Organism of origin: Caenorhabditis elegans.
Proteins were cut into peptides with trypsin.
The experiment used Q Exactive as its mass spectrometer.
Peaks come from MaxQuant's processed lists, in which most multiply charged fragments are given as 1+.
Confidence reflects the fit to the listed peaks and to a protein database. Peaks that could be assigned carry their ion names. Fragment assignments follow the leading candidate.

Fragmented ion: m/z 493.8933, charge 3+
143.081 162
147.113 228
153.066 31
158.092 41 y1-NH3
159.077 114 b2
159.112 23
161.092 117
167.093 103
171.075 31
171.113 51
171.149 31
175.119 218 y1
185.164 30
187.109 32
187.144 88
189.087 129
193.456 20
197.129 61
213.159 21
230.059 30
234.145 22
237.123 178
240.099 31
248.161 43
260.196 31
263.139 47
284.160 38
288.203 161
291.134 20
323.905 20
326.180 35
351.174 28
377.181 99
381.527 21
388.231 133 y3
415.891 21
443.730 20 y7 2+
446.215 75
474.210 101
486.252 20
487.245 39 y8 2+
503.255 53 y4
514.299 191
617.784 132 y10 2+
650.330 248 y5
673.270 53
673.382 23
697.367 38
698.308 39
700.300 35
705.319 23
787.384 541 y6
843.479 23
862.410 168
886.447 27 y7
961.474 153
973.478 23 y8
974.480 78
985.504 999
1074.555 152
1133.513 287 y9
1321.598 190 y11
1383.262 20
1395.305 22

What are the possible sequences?
ASSTC[Carbamidomethyl]SVHFDNVR
Conf.: high

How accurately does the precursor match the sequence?
Using the theoretical m/z of 493.8930, one obtains an error of +0.6 ppm.